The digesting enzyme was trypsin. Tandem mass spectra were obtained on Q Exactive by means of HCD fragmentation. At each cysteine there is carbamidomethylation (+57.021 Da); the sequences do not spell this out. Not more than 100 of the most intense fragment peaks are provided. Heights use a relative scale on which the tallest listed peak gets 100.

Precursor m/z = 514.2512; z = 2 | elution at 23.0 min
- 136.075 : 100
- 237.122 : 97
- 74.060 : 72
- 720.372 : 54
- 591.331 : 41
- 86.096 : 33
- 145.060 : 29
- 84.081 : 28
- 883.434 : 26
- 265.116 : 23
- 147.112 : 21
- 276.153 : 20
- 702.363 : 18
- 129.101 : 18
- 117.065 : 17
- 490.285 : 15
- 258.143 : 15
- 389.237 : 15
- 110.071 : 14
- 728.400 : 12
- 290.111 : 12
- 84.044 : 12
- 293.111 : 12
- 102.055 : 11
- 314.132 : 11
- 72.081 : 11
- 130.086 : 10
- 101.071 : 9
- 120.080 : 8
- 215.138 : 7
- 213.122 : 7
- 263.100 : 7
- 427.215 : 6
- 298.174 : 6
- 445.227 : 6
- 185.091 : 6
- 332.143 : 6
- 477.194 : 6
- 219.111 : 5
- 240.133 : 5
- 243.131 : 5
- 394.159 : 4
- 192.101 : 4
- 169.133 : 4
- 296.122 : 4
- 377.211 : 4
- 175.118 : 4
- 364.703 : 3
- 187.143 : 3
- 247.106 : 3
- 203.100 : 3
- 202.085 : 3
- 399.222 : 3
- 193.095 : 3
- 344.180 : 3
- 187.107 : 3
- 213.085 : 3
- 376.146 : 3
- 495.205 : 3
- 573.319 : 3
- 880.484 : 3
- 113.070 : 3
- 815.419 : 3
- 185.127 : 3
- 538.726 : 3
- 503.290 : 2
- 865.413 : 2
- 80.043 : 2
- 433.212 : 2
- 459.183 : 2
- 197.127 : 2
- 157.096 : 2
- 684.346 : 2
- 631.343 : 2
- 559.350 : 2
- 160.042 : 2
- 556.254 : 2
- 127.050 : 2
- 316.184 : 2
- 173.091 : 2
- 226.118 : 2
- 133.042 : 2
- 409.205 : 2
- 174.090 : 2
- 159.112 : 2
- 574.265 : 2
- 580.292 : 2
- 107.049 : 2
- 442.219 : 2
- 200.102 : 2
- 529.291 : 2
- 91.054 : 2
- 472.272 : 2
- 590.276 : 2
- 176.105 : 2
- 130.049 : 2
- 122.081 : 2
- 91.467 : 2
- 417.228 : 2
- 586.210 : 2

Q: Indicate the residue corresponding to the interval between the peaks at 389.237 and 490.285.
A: The difference is 101.048, which corresponds to threonine (T), residue mass 101.048.

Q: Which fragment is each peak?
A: 147.112 y1 +K, 276.153 y2 +E, 389.237 y3 +L, 490.285 y4 +T, 591.331 y5 +T, 720.372 y6 +E, 883.434 y7 +Y, 442.219 y7++, 145.060 b1 +[+43.0058]-T, 129.101 y1-H2O, 130.086 y1-NH3, 258.143 y2-H2O, 472.272 y4-H2O, 573.319 y5-H2O, 702.363 y6-H2O, 433.212 y7-H2O++, 290.111 b2-H2O, 117.065 a1, 185.091 int. TT-H2O, 187.143 int. TL-CO, 197.127 int. TL-H2O, 203.100 int. TT, 215.138 int. TL, 243.131 int. LE, 265.116 int. YE-CO, 293.111 int. YE, 298.174 int. TTL-H2O, 314.132 int. ETT-H2O, 316.184 int. TTL, 332.143 int. ETT, 344.180 int. TLE, 376.146 int. YET-H2O, 394.159 int. YET, 445.227 int. ETTL, 495.205 int. YETT, 74.060 imm T, 84.044 imm E-H2O, 84.081 imm K-NH3, 86.096 imm L/I, 102.055 imm E, 136.075 imm Y

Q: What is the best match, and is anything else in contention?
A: [+43.0058]-TYETTLEK, 90%

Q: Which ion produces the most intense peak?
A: The peak at m/z 136.075 is the ion imm Y, which here means the immonium ion of tyrosine.

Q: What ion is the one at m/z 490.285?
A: At m/z 490.285 the ion is y4, which denotes the last 4 residues (TLEK), charge 1+.